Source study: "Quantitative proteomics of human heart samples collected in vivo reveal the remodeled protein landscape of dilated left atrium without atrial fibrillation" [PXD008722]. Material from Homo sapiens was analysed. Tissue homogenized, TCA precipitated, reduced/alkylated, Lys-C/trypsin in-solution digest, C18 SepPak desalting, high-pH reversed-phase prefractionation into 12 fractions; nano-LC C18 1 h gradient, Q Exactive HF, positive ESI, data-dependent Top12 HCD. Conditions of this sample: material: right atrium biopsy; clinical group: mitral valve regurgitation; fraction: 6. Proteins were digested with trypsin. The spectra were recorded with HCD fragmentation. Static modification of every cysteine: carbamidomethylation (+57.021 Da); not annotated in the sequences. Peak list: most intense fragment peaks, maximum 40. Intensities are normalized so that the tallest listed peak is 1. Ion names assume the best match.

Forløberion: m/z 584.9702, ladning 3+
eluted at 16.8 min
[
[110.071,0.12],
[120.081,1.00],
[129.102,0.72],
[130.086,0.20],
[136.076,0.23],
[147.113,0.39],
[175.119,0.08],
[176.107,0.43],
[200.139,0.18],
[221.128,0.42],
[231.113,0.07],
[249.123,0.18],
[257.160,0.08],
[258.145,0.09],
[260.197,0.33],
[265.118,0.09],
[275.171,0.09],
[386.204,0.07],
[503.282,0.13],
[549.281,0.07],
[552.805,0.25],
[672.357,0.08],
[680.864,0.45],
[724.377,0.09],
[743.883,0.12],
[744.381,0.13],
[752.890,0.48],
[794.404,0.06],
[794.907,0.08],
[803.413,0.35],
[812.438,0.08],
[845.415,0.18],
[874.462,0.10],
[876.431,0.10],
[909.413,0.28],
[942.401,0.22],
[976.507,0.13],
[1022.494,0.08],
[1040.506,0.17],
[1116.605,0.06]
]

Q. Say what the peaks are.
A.
y1 147.113
y2 275.171
y4 503.282
y7 874.462
y9 1116.605
y11 2+ 680.864
y12 2+ 724.377
y13 2+ 752.890
y14 2+ 803.413
b2 249.123
y1-H2O 129.102
y1-NH3 130.086
y2-H2O 257.160
y2-NH3 258.145
y3-H2O 386.204
y11-NH3 2+ 672.357
y13-H2O 2+ 743.883
y13-NH3 2+ 744.381
y14-H2O 2+ 794.404
b2-H2O 231.113
a2 221.128
immonium F 120.081
y14-H2O 2+ M+1 794.907

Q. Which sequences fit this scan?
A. FTGSPFNKKQDVEQK (confidence 99%)

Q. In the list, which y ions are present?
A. y1, y2, y4, y7, y9, y11, y12, y13 and y14.

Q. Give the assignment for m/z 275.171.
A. The ion y2 gives the peak at m/z 275.171; it corresponds to the last 2 residues (QK), charge 1+.